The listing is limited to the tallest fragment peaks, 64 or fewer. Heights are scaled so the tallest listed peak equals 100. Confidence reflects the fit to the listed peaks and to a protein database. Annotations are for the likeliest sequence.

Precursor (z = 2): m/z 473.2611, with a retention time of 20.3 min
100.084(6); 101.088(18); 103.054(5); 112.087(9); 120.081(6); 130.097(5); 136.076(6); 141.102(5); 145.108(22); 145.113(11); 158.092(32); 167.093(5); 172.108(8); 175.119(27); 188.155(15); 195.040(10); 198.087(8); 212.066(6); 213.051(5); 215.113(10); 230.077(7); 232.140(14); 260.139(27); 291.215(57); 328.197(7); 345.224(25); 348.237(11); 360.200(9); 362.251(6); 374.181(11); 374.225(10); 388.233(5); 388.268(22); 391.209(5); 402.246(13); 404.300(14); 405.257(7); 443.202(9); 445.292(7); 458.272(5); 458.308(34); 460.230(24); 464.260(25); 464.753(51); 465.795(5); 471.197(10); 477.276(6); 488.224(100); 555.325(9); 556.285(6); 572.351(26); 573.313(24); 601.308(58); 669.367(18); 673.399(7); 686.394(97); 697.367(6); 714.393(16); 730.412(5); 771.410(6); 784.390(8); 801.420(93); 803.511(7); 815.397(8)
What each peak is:
- 175.119: y1 +R
- 232.140: y2 +G
- 345.224: y3 +L
- 458.308: y4 +L
- 572.351: y5 +N
- 686.394: y6 +N
- 260.139: b1 +(+144.10)-D
- 374.181: b2 +N
- 488.224: b3 +N
- 601.308: b4 +L
- 714.393: b5 +L
- 771.410: b6 +G
- 158.092: y1-NH3
- 215.113: y2-NH3
- 328.197: y3-NH3
- 555.325: y5-NH3
- 669.367: y6-NH3
- 471.197: b3-NH3
- 697.367: b5-NH3
- 460.230: a3
- 573.313: a4
- 464.260: precursor-H2O^2+
- 464.753: precursor-NH3^2+
- 112.087: R-NH3 immonium
- 145.108: cleaved tag
Rank 1: (+144.10)-DNNLLGR
Certainty: very strong
Chemical formula: C36[13C]3H68N13[15N]O13
Calculated monoisotopic mass: 944.5161 Da
Bonds covered: 6 of 6
Order taken from the database: none

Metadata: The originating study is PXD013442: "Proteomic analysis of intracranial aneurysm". The origin of the sample is Homo sapiens. Sample conditions: material: brain vessel tissue; groups in itraq mix: control and three intracranial aneurysm subgroups (pooled). The digestion used trypsin. Acquired on LTQ Orbitrap with HCD.